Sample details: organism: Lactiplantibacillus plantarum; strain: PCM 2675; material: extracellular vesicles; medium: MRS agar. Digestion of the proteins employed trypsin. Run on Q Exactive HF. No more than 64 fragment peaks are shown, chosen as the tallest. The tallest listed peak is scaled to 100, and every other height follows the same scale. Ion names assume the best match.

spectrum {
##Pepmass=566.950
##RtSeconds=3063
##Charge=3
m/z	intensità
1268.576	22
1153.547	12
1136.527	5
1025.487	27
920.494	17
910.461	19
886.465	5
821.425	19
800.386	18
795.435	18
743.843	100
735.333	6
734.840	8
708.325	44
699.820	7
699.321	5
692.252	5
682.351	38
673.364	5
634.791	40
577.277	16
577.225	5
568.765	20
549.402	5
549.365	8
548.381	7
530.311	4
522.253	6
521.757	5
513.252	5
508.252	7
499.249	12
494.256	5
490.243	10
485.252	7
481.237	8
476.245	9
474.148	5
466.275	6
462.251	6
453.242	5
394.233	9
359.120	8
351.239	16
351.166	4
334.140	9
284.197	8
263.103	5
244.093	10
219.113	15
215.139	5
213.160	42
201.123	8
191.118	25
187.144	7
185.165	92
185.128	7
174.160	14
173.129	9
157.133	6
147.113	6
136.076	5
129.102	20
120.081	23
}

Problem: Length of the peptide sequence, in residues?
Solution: Peptide length = 14 residues.

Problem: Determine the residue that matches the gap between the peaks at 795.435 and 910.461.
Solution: Difference 115.026, in line with aspartate (D) (residue mass 115.027).

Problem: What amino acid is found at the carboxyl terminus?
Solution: It is lysine (K).

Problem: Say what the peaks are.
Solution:
y1 +K	147.11
y3 +YR	466.28
y5 +DT	682.35
y6 +I	795.44
y7 +D	910.46
y8 +D	1025.49
y8++	513.25
y9 +Q	1153.55
y9++	577.28
y10 +D	1268.58
y10++	634.79
y11++ +F	708.33
y12++ +A	743.84
y13++ +L	800.39
b2 +VL	213.16
b3 +A	284.20
y1-H2O	129.10
y9-NH3	1136.53
y9-NH3++	568.77
y11-H2O++	699.32
y12-H2O++	734.84
y12-NH3++	735.33
a2	185.17
int(LA-CO)	157.13
int(LA)	185.13
int(AF-CO)	191.12
int(AF)	219.11
int(DQ)	244.09
int(FD)	263.10
int(AFD)	334.14
int(DQD)	359.12
int(DQDD)	474.15
F immonium	120.08
Y immonium	136.08
y11-H2O++ iso1	699.82

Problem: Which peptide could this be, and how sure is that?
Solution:
1. VLAFDQDDIDTYRK | near certain, 99%